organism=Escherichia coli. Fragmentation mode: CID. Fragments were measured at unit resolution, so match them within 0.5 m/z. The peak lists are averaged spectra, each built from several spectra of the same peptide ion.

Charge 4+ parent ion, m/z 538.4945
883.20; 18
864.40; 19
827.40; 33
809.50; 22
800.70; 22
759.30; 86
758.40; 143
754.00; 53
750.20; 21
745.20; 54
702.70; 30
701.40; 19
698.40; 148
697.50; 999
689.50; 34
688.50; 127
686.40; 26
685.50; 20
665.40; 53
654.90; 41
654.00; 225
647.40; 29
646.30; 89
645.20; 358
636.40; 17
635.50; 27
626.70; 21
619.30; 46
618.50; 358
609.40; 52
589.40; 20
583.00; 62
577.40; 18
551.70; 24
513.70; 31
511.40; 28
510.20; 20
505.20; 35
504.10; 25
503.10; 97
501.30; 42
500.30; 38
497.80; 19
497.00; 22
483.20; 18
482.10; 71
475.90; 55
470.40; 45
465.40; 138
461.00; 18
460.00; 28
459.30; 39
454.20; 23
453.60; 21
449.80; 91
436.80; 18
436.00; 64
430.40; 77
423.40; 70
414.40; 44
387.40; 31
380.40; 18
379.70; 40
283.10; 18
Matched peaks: [(387.40, "y_3"), (618.50, "y_10++"), (654.00, "y_11++"), (697.50, "y_12++"), (465.40, "y_12+++"), (754.00, "y_13++"), (503.10, "y_13+++"), (482.10, "b_4"), (645.20, "b_5"), (758.40, "b_6"), (809.50, "b_14++"), (688.50, "y_12-H2O++"), (449.80, "b_8-H2O++"), (483.20, "b_4 isotope"), (646.30, "b_5 isotope"), (759.30, "b_6 isotope")]
Peptide candidates:
* HNDDYLSAYAHNDTM(+15.99)LVR (secure, 99%)
Formula: C91H135N27O32S
Calculated monoisotopic mass: 2149.9487 Da
Cleavages seen: 7 of 17